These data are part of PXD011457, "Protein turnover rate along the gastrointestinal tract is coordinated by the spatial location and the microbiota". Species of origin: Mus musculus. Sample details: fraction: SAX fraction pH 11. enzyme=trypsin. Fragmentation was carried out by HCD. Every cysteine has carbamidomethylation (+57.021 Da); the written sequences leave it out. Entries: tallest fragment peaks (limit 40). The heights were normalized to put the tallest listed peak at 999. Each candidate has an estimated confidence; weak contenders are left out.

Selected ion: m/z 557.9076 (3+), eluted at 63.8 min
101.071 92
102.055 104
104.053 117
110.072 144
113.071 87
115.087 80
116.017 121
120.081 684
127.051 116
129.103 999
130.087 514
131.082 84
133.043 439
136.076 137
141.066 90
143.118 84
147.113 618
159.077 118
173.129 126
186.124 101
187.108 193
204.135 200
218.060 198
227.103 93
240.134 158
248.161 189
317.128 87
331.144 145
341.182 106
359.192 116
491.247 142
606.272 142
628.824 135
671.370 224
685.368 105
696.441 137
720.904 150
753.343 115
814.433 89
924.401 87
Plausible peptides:
1) GTVCGLCGNFDDQTK - 99%
Molecular formula: C67H106N20O26S2
Error: -1.1 ppm
Cleavages seen: 7 of 14
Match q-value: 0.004
Protein: Mucin-2 (Muc2, Q80Z19)
Protein positions: 984-998
Species: Mus musculus
Measured neutral mass: 1670.701 Da
Order taken from the database: G1-T2, V3-C7, G8-N9, D12-Q13
Peak annotations:
y1	147.11
y2	248.16
y4	491.25
y5	606.27
y6	753.34
y8	924.40
b2	159.08
y1-H2O	129.10
y1-NH3	130.09
y3-NH3	359.19
b2-H2O	141.07
b3-H2O	240.13
a2	131.08
int. VCG	317.13
int. CGL	331.14
immonium Q	101.07
immonium F	120.08
immonium C(cam)	133.04